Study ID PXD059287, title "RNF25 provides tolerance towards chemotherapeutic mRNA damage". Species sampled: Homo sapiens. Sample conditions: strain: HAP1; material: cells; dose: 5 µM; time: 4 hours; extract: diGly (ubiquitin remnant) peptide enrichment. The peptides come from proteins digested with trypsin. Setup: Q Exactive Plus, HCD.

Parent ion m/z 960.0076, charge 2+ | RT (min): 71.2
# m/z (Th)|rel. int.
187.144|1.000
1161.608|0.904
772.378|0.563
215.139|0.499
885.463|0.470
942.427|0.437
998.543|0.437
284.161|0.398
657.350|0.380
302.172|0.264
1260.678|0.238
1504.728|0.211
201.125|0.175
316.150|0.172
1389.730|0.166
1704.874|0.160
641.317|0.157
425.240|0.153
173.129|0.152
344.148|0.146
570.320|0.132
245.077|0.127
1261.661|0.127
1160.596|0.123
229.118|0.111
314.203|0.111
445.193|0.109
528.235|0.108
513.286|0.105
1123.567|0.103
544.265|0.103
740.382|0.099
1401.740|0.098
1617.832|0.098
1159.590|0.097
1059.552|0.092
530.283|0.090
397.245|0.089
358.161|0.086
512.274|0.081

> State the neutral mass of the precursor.
Using (m/z − 1.00728) × 2, the mass is 1918.001 Da.

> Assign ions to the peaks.
314.203 y2 | 570.320 y5 | 657.350 y6 | 772.378 y7 | 885.463 y8 | 998.543 y9 | 1161.608 y10 | 1260.678 y11 | 1389.730 y12 | 1617.832 y14 | 1704.874 y15 | 215.139 b2 | 302.172 b3 | 530.283 b5 | 284.161 b3-H2O | 397.245 b4-H2O | 512.274 b5-H2O | 641.317 b6-H2O | 740.382 b7-H2O | 187.144 a2 | 173.129 internal LS-CO | 201.125 internal LS | 229.118 internal LD | 245.077 internal DE | 316.150 internal SLD | 344.148 internal DEV | 358.161 internal LDE | 445.193 internal SLDE

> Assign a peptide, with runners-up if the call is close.
  TLSLDEVYLIDSGAQYK[+4.0251], probability 99%